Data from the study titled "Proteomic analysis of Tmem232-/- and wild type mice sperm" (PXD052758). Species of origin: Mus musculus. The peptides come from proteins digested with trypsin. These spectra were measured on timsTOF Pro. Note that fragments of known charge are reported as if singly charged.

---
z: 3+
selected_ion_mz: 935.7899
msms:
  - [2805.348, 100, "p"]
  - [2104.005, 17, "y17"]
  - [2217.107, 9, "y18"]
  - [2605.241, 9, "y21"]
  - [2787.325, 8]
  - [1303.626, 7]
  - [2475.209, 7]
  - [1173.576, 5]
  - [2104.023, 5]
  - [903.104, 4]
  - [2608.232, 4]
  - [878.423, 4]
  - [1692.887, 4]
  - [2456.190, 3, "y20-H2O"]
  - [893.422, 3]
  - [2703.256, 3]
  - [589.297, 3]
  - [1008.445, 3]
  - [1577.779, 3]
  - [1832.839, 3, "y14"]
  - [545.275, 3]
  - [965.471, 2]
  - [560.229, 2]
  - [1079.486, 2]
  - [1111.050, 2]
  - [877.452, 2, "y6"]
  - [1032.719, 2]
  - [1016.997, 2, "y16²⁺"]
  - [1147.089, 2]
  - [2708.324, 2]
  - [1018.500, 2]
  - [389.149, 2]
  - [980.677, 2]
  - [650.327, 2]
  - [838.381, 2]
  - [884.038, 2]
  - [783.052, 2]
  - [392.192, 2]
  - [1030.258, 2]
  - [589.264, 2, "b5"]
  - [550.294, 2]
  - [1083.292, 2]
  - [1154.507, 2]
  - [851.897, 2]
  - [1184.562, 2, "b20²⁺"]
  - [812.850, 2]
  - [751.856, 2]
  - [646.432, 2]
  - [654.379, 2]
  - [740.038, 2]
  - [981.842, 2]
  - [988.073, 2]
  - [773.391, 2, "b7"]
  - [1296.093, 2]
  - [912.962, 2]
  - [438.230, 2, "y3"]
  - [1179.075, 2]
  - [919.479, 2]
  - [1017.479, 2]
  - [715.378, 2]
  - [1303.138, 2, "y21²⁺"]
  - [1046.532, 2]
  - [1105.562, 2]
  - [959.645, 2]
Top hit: VTMEQLATVHHEMGHVQYYLQYK
Match probability: 90%
Theoretical neutral mass: 2804.3414 Da; Precursor mass error: +2.3 ppm; Explained intensity: 53%; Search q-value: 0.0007; From protein: Angiotensin-converting enzyme (Ace, P09470); Residues: 385-407; Taxon: Mus musculus; Observed mass: 2804.348 Da; Residues whose order the peaks leave open: V1-T2, M3-Q5, T8-V9, H10-Q17, Y18-L20, Q21-K23